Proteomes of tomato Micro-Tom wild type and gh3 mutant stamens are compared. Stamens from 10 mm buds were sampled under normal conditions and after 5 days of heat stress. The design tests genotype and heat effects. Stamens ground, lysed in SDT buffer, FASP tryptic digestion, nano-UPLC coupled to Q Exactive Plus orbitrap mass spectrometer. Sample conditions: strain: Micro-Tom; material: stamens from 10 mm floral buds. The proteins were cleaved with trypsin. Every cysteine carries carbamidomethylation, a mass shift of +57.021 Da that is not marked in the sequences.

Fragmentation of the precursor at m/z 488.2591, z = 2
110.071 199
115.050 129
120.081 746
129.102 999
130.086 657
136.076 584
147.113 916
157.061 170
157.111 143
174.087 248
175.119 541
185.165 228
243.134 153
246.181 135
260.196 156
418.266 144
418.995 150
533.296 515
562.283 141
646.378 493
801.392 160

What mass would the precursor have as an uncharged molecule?
974.504 Da, which is the difference m/z − 1.00728 multiplied by 2.

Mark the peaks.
{"y1": 147.113, "y2": 260.196, "y4": 418.266, "y5": 533.296, "y6": 646.378, "y1-H2O": 129.102, "y1-NH3": 130.086, "a2": 174.087}

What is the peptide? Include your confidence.
NSQIDSALK
Reliability: 0.99

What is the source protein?
Pentacotripeptide-repeat region of PRORP domain-containing protein (LOC101250841, A0A3Q7EQC9), residues 402 to 410.